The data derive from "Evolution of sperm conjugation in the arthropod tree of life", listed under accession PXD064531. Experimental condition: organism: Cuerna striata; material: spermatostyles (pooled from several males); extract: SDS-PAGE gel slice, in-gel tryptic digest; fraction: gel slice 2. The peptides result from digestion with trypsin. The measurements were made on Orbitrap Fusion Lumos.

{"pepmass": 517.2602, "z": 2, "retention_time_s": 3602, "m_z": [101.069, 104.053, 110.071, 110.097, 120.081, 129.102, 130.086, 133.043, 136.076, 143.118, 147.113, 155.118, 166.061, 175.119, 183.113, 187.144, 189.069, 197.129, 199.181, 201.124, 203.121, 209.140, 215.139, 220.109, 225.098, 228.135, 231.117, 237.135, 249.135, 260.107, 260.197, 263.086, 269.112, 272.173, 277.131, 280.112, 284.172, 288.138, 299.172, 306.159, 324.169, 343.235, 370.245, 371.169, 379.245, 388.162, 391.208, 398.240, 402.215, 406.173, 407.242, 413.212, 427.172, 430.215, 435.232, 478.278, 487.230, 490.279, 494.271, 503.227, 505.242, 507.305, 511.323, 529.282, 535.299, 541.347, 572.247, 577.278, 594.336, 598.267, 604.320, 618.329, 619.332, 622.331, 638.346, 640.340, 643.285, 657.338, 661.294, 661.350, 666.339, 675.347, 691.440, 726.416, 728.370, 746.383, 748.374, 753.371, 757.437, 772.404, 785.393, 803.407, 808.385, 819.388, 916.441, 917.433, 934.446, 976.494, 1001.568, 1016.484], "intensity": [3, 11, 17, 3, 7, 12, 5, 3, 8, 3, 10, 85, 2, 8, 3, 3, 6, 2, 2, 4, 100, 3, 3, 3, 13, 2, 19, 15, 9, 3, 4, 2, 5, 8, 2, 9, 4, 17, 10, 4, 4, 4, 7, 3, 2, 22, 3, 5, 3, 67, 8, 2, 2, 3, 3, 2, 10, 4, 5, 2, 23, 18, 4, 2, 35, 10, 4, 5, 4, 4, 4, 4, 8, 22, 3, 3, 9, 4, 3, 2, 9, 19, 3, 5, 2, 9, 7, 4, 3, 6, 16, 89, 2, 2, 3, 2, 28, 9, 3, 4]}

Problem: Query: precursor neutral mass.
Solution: Result 1032.506 Da; calc: (m/z − 1.00728) × 2.

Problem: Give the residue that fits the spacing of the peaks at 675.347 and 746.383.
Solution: A residue mass of 71.037, that of alanine (A), matches the observed gap of 71.036.

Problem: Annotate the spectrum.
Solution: {"203.121": "a2", "803.407": "y8", "406.173": "y3", "934.446": "y9", "505.242": "y4", "388.162": "y3-H2O", "231.117": "b2", "675.347": "y6", "110.071": "H immonium", "288.138": "b3", "785.393": "y8-H2O", "237.135": "int VH", "225.098": "int HS", "104.053": "M immonium", "299.172": "int GAGI", "487.230": "y4-H2O", "746.383": "y7", "136.076": "Y immonium", "407.242": "int GIVH", "189.069": "int MG", "269.112": "y2", "306.159": "int VHS-H2O", "618.329": "y5", "657.338": "y6-H2O", "324.169": "int VHS", "916.441": "y9-H2O", "260.107": "int MGA", "209.140": "int VH-CO", "728.370": "y7-H2O", "529.282": "b6"}

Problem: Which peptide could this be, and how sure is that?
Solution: VMGAGIVHSY
Probability: 0.99

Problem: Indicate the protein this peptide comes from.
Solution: pyruvate kinase (g.37665, A0A1B6G4M4, Cuerna arida), residues 201 to 210.

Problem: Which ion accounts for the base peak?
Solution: m/z 203.121 is assigned as a2, that is, the first 2 residues (VM), charge 1+, minus CO.

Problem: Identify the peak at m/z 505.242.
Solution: Identity of m/z 505.242: y4 - the last 4 residues (VHSY), charge 1+.